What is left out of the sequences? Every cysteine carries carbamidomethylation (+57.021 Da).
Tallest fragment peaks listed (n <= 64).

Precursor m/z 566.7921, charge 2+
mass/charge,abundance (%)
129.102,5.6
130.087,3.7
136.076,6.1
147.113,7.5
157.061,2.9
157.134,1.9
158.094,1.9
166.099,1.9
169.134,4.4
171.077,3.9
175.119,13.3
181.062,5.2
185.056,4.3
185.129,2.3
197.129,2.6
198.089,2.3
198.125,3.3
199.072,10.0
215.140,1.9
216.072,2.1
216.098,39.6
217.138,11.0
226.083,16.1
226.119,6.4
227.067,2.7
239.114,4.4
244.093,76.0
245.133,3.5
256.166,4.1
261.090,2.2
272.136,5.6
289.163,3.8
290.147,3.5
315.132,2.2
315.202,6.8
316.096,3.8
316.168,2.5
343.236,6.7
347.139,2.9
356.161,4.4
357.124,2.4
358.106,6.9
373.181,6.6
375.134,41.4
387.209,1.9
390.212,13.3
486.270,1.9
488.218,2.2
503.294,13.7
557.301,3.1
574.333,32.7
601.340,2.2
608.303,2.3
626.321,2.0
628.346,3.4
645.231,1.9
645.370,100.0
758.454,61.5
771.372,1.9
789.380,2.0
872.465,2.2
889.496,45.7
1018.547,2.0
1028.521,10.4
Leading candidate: NEMIAAITNR (confidence 99%)
Modified residues: none
Chemical formula: C46H81N15O16S
Error: -0.9 ppm
Intensity explained: 81%
Protein: Nucleosome assembly protein (692892, A0A8R2DN66)
Species: Bombyx mori
Neutral mass: 1131.570 Da
Stretches of unproven order: none
Peak annotations:
mz,ion
157.134,internal IA-CO
158.094,y_1-NH3
175.119,y_1
185.129,internal IA
197.129,internal IT-H2O
215.140,internal IT
216.098,a_2
217.138,internal MI-CO
226.083,b_2-H2O
227.067,b_2-NH3
244.093,b_2
245.133,internal MI
256.166,internal IAA
261.090,internal EM
272.136,y_2-NH3
289.163,y_2
316.168,internal MIA
347.139,a_3
357.124,b_3-H2O
358.106,b_3-NH3
373.181,y_3-NH3
375.134,b_3
387.209,internal MIAA
390.212,y_3
486.270,y_4-NH3
488.218,b_4
503.294,y_4
557.301,y_5-NH3
574.333,y_5
628.346,y_6-NH3
645.370,y_6
758.454,y_7
872.465,y_8-NH3
889.496,y_8
1018.547,y_9

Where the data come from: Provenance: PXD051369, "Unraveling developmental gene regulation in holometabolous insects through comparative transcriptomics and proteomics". Material from Bombyx mori was analysed. Recorded for this sample: material: whole animal; time: pupa, day 3 post-pupation; stage: pupa. enzyme=trypsin. Run on Orbitrap Exploris 480, fragmented with HCD.